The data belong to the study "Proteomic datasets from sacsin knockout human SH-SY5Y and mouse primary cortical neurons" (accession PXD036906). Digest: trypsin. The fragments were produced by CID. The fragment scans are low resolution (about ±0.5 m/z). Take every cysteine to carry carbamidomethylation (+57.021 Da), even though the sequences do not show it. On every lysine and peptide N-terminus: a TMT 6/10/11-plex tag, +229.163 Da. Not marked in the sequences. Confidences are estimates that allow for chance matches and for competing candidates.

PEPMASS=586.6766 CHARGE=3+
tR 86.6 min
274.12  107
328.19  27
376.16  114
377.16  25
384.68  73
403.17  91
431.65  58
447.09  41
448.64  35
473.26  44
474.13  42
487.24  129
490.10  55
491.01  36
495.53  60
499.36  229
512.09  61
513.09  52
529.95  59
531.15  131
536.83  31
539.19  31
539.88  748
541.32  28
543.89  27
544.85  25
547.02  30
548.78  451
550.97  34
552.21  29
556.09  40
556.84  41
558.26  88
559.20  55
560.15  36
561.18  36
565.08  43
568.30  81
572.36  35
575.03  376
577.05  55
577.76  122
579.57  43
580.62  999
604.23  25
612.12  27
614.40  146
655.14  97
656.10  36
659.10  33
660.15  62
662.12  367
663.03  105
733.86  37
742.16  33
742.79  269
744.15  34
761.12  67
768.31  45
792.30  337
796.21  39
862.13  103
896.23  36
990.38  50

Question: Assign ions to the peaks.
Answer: {"precursor-H2O+++": 580.62, "b_8-H2O++": 539.88, "b_8++": 548.78, "y_5": 662.12, "b_12++": 792.30, "b_11++": 742.79, "b_7++": 499.36, "b_9++": 614.40, "y_4": 531.15, "y_8-NH3++ or y_8-H2O++": 487.24, "y_2": 274.12, "y_5 M+1": 663.03, "y_7": 862.13, "b_4": 655.14, "y_3": 403.17, "y_6": 761.12, "y_8++": 495.53, "y_7++": 431.65, "y_8": 990.38, "b_5": 768.31, "b_3": 556.09, "b_4 M+1": 656.10, "b_3-NH3": 539.19}

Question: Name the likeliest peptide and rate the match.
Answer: NVIVLQTVMQEVR
Probability correct: 99%

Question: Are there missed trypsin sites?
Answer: Zero.

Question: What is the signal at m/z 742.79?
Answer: The ion b_11++ gives the peak at m/z 742.79; it corresponds to the first 11 residues (NVIVLQTVMQE), charge 2+.

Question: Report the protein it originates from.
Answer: Exosome complex exonuclease RRP44 (Dis3, Q9CSH3), residues 87 to 99.

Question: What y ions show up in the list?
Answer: y2, y3, y4, y5, y6, y7 and y8.